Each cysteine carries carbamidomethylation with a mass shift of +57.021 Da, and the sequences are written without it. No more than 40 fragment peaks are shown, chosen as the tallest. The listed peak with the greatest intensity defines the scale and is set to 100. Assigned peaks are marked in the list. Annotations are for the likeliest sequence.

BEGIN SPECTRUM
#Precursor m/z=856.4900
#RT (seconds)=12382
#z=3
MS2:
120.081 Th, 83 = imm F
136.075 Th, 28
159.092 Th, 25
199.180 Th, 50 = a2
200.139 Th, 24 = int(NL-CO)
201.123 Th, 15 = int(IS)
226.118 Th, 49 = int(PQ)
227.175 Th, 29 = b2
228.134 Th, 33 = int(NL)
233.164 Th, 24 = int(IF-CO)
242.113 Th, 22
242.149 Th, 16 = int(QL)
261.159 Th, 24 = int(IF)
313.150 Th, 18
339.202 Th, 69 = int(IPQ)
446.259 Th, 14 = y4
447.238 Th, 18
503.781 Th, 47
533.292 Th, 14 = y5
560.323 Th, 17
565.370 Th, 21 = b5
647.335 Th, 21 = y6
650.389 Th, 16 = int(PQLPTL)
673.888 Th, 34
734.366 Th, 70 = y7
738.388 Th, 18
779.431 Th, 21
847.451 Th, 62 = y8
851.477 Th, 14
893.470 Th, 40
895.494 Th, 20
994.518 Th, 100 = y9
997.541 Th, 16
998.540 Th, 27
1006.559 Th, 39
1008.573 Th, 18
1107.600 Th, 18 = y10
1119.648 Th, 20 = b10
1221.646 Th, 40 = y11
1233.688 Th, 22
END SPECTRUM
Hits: {"LIPQLPTLENLLNIFISNSGIEK at M+1": "fairly confident"}
Molecular formula: C118H196N28O35
Calculated monoisotopic mass: 2565.4418 Da
Share of listed intensity explained: 65%
Bonds covered: 11 of 22
Precursor neutral mass: 2566.448 Da (M+1 peak)
Residues whose order the peaks leave open: P3-L5, P6-N10, G20-K23

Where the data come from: The sample derives from Homo sapiens. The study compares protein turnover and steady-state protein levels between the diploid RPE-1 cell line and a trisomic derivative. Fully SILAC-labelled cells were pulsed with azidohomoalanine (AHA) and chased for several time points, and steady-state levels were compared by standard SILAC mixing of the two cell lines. Sample conditions: material: cells. Protein digestion was performed with trypsin. The spectra were recorded with HCD fragmentation.